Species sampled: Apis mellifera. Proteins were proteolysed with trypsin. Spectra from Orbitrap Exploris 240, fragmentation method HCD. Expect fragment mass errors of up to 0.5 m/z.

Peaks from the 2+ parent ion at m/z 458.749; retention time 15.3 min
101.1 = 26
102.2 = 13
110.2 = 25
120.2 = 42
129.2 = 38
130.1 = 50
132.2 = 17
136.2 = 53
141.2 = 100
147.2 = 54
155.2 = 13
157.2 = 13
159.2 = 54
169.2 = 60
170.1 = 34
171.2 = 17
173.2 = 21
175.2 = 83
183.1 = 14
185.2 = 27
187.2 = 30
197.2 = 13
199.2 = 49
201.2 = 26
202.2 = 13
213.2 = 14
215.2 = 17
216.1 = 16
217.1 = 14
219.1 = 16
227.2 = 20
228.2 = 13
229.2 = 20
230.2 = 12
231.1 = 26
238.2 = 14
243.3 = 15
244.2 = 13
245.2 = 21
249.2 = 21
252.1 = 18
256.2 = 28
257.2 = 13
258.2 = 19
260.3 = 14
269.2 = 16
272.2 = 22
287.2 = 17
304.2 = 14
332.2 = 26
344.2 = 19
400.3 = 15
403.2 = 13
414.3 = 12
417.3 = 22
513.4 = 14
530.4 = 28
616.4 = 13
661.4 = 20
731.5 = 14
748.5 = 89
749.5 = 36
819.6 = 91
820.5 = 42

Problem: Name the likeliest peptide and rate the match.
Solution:
* PASMLIER - firm

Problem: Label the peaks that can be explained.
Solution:
a2 141.2
y1-H2O 157.2
b2 169.2
y1 175.2
b3-H2O 238.2
b3 256.2
y2-NH3 287.2
y2 304.2
y3-NH3 400.3
y3 417.3
y4-NH3 513.4
y4 530.4
y5 661.4
y6-NH3 731.5
y6 748.5
y6 M+1 749.5
y7 819.6
y7 M+1 820.5

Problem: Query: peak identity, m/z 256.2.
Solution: m/z 256.2, ion b3, the first 3 residues (PAS), charge 1+.

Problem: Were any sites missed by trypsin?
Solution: No missed cleavages.

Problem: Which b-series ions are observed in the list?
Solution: b2 and b3.

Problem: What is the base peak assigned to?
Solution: The ion a2 gives the peak at m/z 141.2; it corresponds to the first 2 residues (PA), charge 1+, minus CO.